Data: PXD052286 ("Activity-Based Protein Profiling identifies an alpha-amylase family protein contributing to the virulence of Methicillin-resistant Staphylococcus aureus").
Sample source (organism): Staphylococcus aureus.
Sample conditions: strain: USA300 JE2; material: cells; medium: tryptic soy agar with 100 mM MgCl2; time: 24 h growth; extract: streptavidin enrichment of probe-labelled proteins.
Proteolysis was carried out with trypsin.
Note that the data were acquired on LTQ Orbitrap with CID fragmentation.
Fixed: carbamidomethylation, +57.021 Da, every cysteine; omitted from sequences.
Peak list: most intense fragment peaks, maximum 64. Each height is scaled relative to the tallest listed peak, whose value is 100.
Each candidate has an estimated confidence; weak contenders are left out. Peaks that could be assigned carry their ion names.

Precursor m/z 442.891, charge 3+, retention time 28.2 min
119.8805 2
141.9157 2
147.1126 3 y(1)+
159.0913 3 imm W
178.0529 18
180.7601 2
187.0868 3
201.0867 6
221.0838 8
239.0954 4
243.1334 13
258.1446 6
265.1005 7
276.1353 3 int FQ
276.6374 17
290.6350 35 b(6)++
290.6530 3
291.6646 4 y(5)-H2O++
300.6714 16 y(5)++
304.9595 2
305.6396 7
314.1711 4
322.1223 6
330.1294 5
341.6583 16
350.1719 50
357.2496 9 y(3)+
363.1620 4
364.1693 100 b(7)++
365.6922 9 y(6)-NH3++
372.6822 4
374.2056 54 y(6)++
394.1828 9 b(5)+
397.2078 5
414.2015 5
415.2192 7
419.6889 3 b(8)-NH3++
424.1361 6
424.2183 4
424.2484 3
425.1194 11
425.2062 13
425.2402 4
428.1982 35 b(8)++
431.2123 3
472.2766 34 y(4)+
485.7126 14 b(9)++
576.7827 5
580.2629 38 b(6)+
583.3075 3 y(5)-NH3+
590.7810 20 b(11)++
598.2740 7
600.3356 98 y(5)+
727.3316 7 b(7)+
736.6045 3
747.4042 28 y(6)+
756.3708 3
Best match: AHGGAWFQDPLK (confidence 98%)
Mods: none
Molecular formula: C62H87N17O16
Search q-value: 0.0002
Precursor neutral mass: 1325.651 Da
Cleavage: one end was not made by the enzyme